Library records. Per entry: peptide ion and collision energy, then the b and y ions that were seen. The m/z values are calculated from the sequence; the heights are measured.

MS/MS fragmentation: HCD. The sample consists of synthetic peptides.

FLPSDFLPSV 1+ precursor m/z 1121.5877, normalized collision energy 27
261.160,4 b2;
302.171,28 y3;
358.213,1 b3;
415.255,15 y4;
445.245,2 b4;
560.271,73 b5;
562.324,2 y5;
707.340,84 b6;
820.424,100 b7;
861.435,44 y8;
917.477,3 b8;
974.519,1 y9;
1004.509,3 b9

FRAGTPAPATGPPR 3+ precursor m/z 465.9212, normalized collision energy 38
175.119,14 y1;
185.116,4 y3++;
272.172,8 y2;
304.177,7 b2;
315.672,19 b6++;
348.195,11 y7++;
369.224,24 y3;
399.716,3 b8++;
426.246,51 y4;
432.235,6 b4;
527.294,100 y5;
533.283,72 b5;
598.331,72 y6;
630.336,9 b6;
695.383,75 y7;
701.373,73 b7;
766.421,3 y8;
869.463,3 b9

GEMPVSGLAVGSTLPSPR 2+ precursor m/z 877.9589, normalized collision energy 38
175.119,15 y1;
187.071,22 b2;
272.172,16 y2;
318.112,9 b3;
359.204,4 y3;
415.165,4 b4;
456.257,51 y4;
457.259,4 y9++;
569.341,11 y5;
670.388,12 y6;
757.420,18 y7;
814.442,100 y8;
913.510,63 y9;
984.547,86 y10;
1097.631,22 y11;
1154.653,55 y12;
1241.685,86 y13;
1340.753,16 y14;
1437.806,28 y15

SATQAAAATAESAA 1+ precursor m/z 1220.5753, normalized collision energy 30
388.183,29 b4;
459.220,79 b5;
530.257,86 b6;
601.294,100 b7;
672.331,98 b8;
773.379,56 b9;
844.416,30 b10;
973.458,28 b11

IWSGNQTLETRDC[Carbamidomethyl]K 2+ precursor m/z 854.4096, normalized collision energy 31
147.113,5 y1;
300.171,47 b2;
307.143,55 y2;
422.170,3 y3;
578.271,8 y4;
632.801,5 y10++;
661.312,16 y11++;
679.319,39 y5;
704.828,68 y12++;
797.868,53 y13++;
808.362,34 y6;
921.446,50 y7;
1022.494,63 y8;
1150.552,16 y9;
1264.595,8 y10;
1321.616,34 y11;
1401.676,29 b12;
1408.649,100 y12

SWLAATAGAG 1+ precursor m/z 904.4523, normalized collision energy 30
274.119,100 b2;
275.135,11 y4;
376.183,9 y5;
387.203,90 b3;
447.220,7 y6;
458.240,55 b4;
529.277,29 b5;
630.325,17 b6;
758.383,13 b8

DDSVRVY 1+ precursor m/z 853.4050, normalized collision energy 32
182.081,2 y1;
231.061,5 b2;
318.093,15 b3;
417.162,6 b4;
437.251,4 y3;
536.319,5 y4;
573.263,32 b5;
623.351,100 y5;
672.331,8 b6;
738.378,55 y6

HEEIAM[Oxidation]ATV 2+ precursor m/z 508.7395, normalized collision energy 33
110.071,25 Imm-H;
118.086,11 y1;
219.134,29 y2;
267.109,23 b2;
290.171,2 y3;
290.640,11 b5++;
364.158,35 b6++;
396.151,19 b3;
399.676,2 b7++;
450.200,13 b8++;
509.235,29 b4;
580.273,100 b5;
727.308,48 b6;
798.345,23 b7;
899.393,3 b8

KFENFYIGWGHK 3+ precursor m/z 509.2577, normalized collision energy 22
147.113,3 y1;
264.140,3 y4++;
276.171,1 b2;
284.172,3 y2;
292.651,14 y5++;
333.666,2 b5++;
341.193,8 y3;
349.193,18 y6++;
415.198,13 b6++;
430.724,6 y7++;
471.740,3 b7++;
500.250,3 b8++;
504.259,27 y8++;
519.256,10 b4;
527.273,14 y4;
561.280,3 y9++;
584.294,100 y5;
625.801,8 y10++;
666.325,59 b5;
690.330,5 b11++;
697.378,51 y6;
699.336,33 y11++;
829.388,48 b6;
860.441,7 y7;
942.472,5 b7;
999.493,3 b8